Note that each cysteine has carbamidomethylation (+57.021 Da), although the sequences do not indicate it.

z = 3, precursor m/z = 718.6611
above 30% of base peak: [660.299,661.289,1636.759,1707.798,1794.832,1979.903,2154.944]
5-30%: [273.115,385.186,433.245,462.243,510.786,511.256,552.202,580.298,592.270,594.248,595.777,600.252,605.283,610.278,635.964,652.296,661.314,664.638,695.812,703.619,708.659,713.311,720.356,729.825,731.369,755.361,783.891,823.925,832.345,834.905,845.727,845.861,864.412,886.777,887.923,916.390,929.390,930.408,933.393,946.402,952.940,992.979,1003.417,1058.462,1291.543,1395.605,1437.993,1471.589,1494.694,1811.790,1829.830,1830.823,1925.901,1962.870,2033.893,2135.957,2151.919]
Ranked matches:
1) SSGQSAQLLSHEPGDPPCMR (90%)
Mods: only the fixed ones; Error: -0.7 ppm; Intensity explained: 39%; Backbone bonds with an ion: 8 of 19; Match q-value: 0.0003; From protein: Nuclear pore complex protein Nup93 (Nup93, Q8BJ71); Species: Mus musculus; Precursor neutral mass: 2152.961 Da; Stretches of unproven order: G3-Q4, Q7-L8, L9-E12, G14-D15, P16-R20
Ion assignments:
660.299 → y5
832.345 → y7
916.390 → b18-NH3^2+
929.390 → y8
952.940 → y17-H2O^2+
1395.605 → y12
1494.694 → b15
1636.759 → y14
1707.798 → y15
1794.832 → y16
1830.823 → b18-H2O
1962.870 → b19-NH3
1979.903 → y18

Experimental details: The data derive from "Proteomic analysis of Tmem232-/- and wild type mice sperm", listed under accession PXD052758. Source organism: Mus musculus. Sample conditions: material: sperm from caudal epididymis; time: 8 weeks old; multiplexed genotypes: Tmem232 knockout and wild type. Digestion of the proteins employed trypsin. What were the spectra measured on? timsTOF Pro. Peaks come from MaxQuant's processed lists, in which most multiply charged fragments are given as 1+.